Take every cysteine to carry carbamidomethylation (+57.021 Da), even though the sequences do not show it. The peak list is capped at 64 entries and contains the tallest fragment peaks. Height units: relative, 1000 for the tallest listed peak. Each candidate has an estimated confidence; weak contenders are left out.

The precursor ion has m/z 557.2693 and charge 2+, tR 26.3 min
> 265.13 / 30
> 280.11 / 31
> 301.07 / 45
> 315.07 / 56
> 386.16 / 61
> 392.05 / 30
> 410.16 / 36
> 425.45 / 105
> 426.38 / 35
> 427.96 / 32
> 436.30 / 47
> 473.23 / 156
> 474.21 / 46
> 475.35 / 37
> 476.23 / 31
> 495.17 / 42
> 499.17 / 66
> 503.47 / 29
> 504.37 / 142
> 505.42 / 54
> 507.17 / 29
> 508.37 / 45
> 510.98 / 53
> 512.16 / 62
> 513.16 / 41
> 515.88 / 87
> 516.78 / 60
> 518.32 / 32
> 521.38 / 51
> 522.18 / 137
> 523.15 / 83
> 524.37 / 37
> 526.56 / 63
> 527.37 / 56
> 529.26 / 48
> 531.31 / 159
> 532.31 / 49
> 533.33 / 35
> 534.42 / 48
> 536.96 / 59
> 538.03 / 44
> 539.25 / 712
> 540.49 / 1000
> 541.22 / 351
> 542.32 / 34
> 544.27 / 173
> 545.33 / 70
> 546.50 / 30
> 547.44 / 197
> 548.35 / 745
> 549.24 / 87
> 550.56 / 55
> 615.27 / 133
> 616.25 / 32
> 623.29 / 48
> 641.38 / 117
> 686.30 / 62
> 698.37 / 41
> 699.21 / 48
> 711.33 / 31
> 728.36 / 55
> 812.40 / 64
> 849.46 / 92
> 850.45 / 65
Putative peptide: YTYAAASPGGR (prob. 99%)
Chemical formula: C49H72N14O16
Calculated mass: 1112.5251 Da
Precursor error: -0.9 ppm
Bonds covered: 6 of 10
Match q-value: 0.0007
Peak annotations:
> 265.13 / 30 "b2"
> 280.11 / 31 "unknown"
> 301.07 / 45 "unknown"
> 315.07 / 56 "unknown"
> 386.16 / 61 "y4"
> 392.05 / 30 "unknown"
> 410.16 / 36 "b3-H2O"
> 425.45 / 105 "y9 2+"
> 426.38 / 35 "unknown"
> 427.96 / 32 "unknown"
> 436.30 / 47 "unknown"
> 473.23 / 156 "y5"
> 474.21 / 46 "y5 isotope"
> 475.35 / 37 "unknown"
> 476.23 / 31 "unknown"
> 495.17 / 42 "unknown"
> 499.17 / 66 "b4"
> 503.47 / 29 "unknown"
> 504.37 / 142 "unknown"
> 505.42 / 54 "unknown"
> 507.17 / 29 "unknown"
> 508.37 / 45 "unknown"
> 510.98 / 53 "unknown"
> 512.16 / 62 "unknown"
> 513.16 / 41 "unknown"
> 515.88 / 87 "unknown"
> 516.78 / 60 "unknown"
> 518.32 / 32 "unknown"
> 521.38 / 51 "unknown"
> 522.18 / 137 "unknown"
> 523.15 / 83 "unknown"
> 524.37 / 37 "unknown"
> 526.56 / 63 "unknown"
> 527.37 / 56 "unknown"
> 529.26 / 48 "unknown"
> 531.31 / 159 "unknown"
> 532.31 / 49 "unknown"
> 533.33 / 35 "unknown"
> 534.42 / 48 "unknown"
> 536.96 / 59 "unknown"
> 538.03 / 44 "unknown"
> 539.25 / 712 "unknown"
> 540.49 / 1000 "unknown"
> 541.22 / 351 "unknown"
> 542.32 / 34 "unknown"
> 544.27 / 173 "y6"
> 545.33 / 70 "y6 isotope"
> 546.50 / 30 "unknown"
> 547.44 / 197 "unknown"
> 548.35 / 745 "precursor-H2O 2+"
> 549.24 / 87 "unknown"
> 550.56 / 55 "unknown"
> 615.27 / 133 "y7"
> 616.25 / 32 "y7 isotope"
> 623.29 / 48 "b6-H2O"
> 641.38 / 117 "b6"
> 686.30 / 62 "y8"
> 698.37 / 41 "unknown"
> 699.21 / 48 "unknown"
> 711.33 / 31 "unknown"
> 728.36 / 55 "b7"
> 812.40 / 64 "unknown"
> 849.46 / 92 "y9"
> 850.45 / 65 "y9 isotope"

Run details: The sample was digested using trypsin. The experiment used CID for fragmentation. Fragment masses are of low resolution, good to about 0.5 m/z.